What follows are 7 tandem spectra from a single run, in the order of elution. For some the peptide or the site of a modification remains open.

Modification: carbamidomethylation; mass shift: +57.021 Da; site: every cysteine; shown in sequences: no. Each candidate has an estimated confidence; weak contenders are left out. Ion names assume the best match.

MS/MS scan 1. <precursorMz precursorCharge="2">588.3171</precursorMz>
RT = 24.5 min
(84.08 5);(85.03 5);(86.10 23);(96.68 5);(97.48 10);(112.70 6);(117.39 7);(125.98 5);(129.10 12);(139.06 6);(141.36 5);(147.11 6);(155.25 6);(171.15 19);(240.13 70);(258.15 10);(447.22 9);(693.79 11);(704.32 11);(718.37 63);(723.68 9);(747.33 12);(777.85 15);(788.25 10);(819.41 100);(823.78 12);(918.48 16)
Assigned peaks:
  147.11 y1
  447.22 y4
  718.37 y7
  819.41 y8
  918.48 y9
  258.15 b3
  129.10 y1-H2O
  240.13 b3-H2O
  84.08 imm. K-NH3
  86.10 imm. L/I
Proposed sequence: GTVVTGTIDQGK, 0.90

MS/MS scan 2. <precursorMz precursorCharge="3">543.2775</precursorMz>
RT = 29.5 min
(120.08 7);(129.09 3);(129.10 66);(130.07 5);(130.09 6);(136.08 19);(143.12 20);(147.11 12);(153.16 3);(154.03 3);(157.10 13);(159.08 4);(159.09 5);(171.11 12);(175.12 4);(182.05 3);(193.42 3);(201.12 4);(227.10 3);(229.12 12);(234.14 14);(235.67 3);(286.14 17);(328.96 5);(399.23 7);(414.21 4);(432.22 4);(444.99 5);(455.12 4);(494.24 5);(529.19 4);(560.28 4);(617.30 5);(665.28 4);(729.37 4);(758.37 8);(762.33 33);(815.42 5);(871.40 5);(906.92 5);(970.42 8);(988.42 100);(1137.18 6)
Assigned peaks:
  147.11 y1
  234.14 y2
  762.33 y7
  988.42 y9
  171.11 b2
  399.23 b4
  129.10 y1-H2O
  130.09 y1-NH3
  970.42 y9-H2O
  143.12 a2
  157.10 internal GV
  201.12 internal VE-CO
  227.10 internal PE
  229.12 internal VE
  286.14 internal GVE
  529.19 internal PSNDD
Proposed sequence: LGVEIKPEPSNDDSK, 0.99

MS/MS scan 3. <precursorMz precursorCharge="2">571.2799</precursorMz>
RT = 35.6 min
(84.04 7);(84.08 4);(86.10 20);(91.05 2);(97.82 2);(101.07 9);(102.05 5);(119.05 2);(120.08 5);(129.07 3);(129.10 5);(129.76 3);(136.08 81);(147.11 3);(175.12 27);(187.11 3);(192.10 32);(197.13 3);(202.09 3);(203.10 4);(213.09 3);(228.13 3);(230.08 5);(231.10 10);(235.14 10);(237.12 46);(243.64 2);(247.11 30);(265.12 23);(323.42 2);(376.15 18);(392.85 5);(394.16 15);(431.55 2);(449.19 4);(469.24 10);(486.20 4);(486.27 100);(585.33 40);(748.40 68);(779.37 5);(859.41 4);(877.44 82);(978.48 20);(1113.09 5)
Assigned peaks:
  175.12 y1
  486.27 y4
  243.64 y4++
  585.33 y5
  748.40 y6
  877.44 y7
  978.48 y8
  265.12 b2
  394.16 b3
  469.24 y4-NH3
  247.11 b2-H2O
  376.15 b3-H2O
  237.12 a2
  197.13 internal VP
  203.10 internal TE-CO
  213.09 internal TE-H2O
  231.10 internal TE
  84.04 imm. E-H2O
  102.05 imm. E
  136.08 imm. Y
Proposed sequence: YTEYVPVDR, 0.99

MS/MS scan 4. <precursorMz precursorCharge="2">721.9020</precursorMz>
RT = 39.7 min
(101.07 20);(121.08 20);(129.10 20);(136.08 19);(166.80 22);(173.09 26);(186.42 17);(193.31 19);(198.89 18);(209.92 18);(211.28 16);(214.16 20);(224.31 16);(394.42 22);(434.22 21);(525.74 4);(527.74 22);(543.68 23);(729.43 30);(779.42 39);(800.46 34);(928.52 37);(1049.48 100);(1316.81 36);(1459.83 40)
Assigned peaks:
  729.43 y7
  800.46 y8
  928.52 y9
  173.09 b2
  129.10 y1-H2O
  101.07 imm. Q
Proposed sequence: TATQIQAALAQQAK, 0.90

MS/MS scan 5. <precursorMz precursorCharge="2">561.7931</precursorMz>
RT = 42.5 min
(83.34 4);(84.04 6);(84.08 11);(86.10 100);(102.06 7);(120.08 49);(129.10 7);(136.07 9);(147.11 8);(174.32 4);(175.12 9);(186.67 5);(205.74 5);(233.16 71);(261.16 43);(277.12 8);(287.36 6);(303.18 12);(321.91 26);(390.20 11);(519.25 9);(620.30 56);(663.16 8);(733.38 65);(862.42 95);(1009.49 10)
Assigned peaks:
  175.12 y1
  303.18 y2
  519.25 y4
  620.30 y5
  733.38 y6
  862.42 y7
  1009.49 y8
  261.16 b2
  390.20 b3
  233.16 a2
  277.12 internal FE
  84.04 imm. E-H2O
  86.10 imm. L/I
  102.06 imm. E
  120.08 imm. F
Proposed sequence: LFEITSEQR, 0.99

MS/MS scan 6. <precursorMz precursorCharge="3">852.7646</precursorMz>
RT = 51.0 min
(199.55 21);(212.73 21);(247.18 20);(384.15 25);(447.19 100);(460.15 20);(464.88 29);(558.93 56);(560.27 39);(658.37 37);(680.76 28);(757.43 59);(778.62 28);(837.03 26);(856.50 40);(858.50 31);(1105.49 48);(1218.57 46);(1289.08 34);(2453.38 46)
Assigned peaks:
  658.37 y5
  757.43 y6
  856.50 y7
  1105.49 b10
  1218.57 b11
  384.15 internal PDGN
Proposed sequence: ESAASNRPYELPDGNVVVIQNQR, 0.60

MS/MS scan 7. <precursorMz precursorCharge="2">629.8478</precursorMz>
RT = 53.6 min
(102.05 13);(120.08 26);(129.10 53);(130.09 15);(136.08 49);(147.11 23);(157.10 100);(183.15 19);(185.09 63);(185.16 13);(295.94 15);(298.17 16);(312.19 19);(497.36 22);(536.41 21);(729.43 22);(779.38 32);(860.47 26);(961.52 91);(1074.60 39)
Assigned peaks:
  147.11 y1
  860.47 y8
  961.52 y9
  1074.60 y10
  185.09 b2
  298.17 b3
  129.10 y1-H2O
  130.09 y1-NH3
  157.10 a2
  312.19 internal PLT
  102.05 imm. E
Proposed sequence: SPLTDEVVGITK, 0.90

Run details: Sample source (organism): Paramecium tetraurelia. The study asks how the Paramecium PiggyMac (Pgm) domesticated transposase and its PgmL partners are targeted during programmed DNA elimination. Proximity labelling proteomes of Pgm and PgmL4a revealed condensin I subunits, and immunoprecipitations of a developmental condensin tested its physical links to the cleavage machinery. Enzyme used for proteolysis: trypsin. Recorded on timsTOF Pro 2.